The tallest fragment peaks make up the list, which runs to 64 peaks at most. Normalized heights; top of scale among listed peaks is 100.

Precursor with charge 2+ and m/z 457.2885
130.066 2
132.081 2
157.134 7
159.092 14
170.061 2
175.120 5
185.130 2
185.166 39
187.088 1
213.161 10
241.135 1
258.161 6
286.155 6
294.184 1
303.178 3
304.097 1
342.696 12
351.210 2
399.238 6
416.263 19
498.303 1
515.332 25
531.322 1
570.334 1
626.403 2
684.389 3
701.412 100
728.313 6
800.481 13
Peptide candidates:
#1 IVWVLQR (0.99)
Modified residues: none
Monoisotopic mass: 912.5545 Da
Mass error: +8.7 ppm
Share of listed intensity explained: 87%
Bond coverage: 6 of 6
From protein: DNA-binding protein, putative (DVU_0682, Q72E96)
Location: 255-261
Species: Nitratidesulfovibrio vulgaris
Identified fragments:
- imm. W, 159.09
- y1, 175.12
- a2, 185.17
- b2, 213.16
- y2-17, 286.16
- y2, 303.18
- y5-17^2, 342.70
- y5^2, 351.21
- b3, 399.24
- y3, 416.26
- y4, 515.33
- y5-17, 684.39
- y5, 701.41
- y6, 800.48

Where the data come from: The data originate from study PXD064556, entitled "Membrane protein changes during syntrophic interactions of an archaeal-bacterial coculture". Organisms in this study: Nitratidesulfovibrio vulgaris str. Hildenborough and Methanococcus maripaludis S2. The study examines how membrane proteins change when the methanogenic archaeon Methanococcus maripaludis grows in syntrophic coculture with the bacterium Desulfovibrio vulgaris. Monocultures of each partner and cocultures were grown anaerobically in CCMA medium to stationary phase, in 5 biological replicates each, and analysed by label-free proteomics. Conditions of this sample: material: whole cells; medium: CCMA medium, anaerobic, 37 °C; time: stationary phase. The sample was digested using trypsin. Fragmentation: HCD; instrument: Orbitrap Exploris 480.